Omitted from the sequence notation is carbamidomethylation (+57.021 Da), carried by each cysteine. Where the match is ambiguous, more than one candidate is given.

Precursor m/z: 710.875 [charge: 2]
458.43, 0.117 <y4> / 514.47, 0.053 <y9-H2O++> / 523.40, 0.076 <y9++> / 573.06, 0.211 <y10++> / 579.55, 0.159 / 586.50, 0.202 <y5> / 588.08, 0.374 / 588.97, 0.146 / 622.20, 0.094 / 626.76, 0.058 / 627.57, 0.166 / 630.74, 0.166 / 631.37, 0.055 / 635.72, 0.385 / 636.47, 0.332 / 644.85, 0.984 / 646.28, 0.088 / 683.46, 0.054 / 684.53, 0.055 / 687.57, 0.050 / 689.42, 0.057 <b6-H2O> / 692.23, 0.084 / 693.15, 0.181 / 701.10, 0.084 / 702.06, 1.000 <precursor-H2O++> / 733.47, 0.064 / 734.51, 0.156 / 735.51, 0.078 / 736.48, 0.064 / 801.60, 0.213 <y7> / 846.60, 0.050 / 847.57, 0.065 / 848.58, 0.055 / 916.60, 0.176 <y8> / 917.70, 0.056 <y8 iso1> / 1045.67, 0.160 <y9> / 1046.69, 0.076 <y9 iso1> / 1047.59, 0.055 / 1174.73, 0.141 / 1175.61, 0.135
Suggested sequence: EFVEDSKQGIIR, 99%
Calculated monoisotopic mass: 1419.7358 Da; Intensity explained: 35%; From protein: Small ribosomal subunit protein uS8 (rpsH, P12879); Position in protein: 50-61; Organism: Bacillus subtilis; Residues the ladder does not order: E1-F2, S6-K7, G9-R12

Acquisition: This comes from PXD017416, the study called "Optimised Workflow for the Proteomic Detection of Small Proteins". Sampled organism(s): Bacillus subtilis subsp. subtilis str. 168. Experimental condition: strain: 168 trp+; material: cells (intracellular proteins); extract: Arg-C digest; method: LTQ Orbitrap Elite, CID. Dissociation method: CID. The fragment scans are low resolution (about ±0.5 m/z).